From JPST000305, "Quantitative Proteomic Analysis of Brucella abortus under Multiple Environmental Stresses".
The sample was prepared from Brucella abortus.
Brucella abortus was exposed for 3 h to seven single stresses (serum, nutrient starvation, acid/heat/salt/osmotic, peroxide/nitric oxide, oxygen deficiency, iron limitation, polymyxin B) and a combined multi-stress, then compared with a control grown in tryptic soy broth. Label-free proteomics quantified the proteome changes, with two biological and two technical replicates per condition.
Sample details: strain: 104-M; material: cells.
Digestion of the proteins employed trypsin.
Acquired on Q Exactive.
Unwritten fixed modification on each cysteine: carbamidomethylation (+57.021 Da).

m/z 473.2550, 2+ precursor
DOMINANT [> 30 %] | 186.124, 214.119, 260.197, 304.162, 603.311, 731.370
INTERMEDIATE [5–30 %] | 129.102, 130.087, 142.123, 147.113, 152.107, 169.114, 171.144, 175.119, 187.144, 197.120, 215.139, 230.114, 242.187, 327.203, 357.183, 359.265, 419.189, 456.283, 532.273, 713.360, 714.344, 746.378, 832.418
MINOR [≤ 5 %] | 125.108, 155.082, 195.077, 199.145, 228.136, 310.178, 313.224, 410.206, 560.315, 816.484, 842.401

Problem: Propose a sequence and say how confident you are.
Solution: LTQALDER
Reliability: secure, 99%

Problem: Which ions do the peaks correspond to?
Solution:
* 304.162 = y2
* 603.311 = y5
* 731.370 = y6
* 832.418 = y7
* 187.144 = a2
* 714.344 = y6-NH3
* 175.119 = y1
* 532.273 = y4
* 419.189 = y3
* 357.183 = y6-H2O^2
* 713.360 = y6-H2O
* 215.139 = b2

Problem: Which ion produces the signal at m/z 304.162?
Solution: The annotation at m/z 304.162 is y2, which stands for the last 2 residues (ER), charge 1+.

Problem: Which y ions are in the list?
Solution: y1, y2, y3, y4, y5, y6 and y7.

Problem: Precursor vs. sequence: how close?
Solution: Expected m/z 473.2536; deviation +2.9 ppm.